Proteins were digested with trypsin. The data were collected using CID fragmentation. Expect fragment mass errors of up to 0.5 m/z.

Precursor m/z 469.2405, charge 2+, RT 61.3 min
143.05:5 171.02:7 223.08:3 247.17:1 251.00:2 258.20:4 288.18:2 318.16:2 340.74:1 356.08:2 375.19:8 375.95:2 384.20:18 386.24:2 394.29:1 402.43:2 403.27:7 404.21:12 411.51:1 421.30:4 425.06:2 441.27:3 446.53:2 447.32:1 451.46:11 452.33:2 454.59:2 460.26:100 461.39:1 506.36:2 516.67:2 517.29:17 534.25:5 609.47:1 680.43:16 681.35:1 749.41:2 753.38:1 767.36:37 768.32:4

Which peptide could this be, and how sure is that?
GLSYLNDR (0.98)

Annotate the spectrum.
143.05 is a2+, 171.02 is b2+, 258.20 is b3+, 375.19 is y6-H2O++, 384.20 is y6++, 403.27 is b4-H2O+, 404.21 is y3+, 421.30 is b4+, 460.26 is prec-H2O++, 506.36 is a5+, 517.29 is y4+, 534.25 is b5+, 680.43 is y5+, 681.35 is y5+ isotope, 767.36 is y6+, 768.32 is y6+ isotope

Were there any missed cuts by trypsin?
None.

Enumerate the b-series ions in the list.
b2, b3, b4 and b5.